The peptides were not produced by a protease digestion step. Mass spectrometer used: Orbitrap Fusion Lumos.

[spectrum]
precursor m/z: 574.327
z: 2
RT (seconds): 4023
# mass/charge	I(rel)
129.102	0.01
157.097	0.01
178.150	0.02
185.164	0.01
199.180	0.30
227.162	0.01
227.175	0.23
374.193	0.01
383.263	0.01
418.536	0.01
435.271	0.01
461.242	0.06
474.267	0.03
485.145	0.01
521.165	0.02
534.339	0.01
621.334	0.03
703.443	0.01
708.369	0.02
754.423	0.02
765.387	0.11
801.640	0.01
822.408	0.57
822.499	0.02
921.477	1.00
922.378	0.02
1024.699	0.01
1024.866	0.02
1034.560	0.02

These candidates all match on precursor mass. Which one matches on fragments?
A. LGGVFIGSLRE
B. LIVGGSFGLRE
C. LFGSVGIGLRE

B fits best. Number of matched b and y ions: 2 for A, 10 for B and 2 for C.

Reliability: 99%
Marked peaks: 474.267 (y4); 621.334 (y5); 708.369 (y6); 765.387 (y7); 822.408 (y8); 921.477 (y9); 461.242 (y9^2+); 1034.560 (y10); 227.175 (b2); 383.263 (b4); 374.193 (y7-18^2+); 199.180 (a2); 129.102 (internal VG-28); 157.097 (internal VG)